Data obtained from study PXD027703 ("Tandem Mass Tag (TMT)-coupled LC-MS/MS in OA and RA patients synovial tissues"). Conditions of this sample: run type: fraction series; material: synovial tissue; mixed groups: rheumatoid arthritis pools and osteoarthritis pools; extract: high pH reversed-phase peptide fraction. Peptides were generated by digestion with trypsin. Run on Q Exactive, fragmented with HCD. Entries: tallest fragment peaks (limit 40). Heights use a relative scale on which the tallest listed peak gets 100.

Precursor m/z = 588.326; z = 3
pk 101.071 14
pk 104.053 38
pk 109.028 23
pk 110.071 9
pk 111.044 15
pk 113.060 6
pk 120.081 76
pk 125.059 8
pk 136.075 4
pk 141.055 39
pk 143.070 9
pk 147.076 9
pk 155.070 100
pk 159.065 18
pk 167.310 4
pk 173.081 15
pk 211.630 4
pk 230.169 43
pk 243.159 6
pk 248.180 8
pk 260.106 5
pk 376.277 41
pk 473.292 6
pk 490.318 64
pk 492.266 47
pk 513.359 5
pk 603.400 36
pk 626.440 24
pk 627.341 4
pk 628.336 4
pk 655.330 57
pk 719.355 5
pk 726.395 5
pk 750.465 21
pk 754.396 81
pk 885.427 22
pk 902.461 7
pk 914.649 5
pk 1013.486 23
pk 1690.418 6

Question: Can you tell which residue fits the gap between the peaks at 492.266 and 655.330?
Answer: Observed difference: 163.064. Matching residue: tyrosine (Y). Residue mass: 163.063.

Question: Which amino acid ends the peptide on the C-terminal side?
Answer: That is lysine (K).

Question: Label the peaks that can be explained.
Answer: y1 376.277, y2 490.318, y3 603.400, y4 750.465, b2 492.266, b3 655.330, b4 754.396, b5 885.427, b6 1013.486, y2-NH3 473.292, a3 627.341, internal MQ 260.106, Imm-Q 101.071, Imm-M 104.053, Imm-F 120.081, Imm-Y 136.075, intact tag 230.169

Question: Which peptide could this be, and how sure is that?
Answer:
1. [TMT6plex]-FDYVMQFLNK[TMT6plex], very strong, 99%

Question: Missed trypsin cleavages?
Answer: It has none.

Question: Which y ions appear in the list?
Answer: y1, y2, y3 and y4.

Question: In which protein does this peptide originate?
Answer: Glutaminase kidney isoform, mitochondrial (GLS, O94925), residues 355 to 364.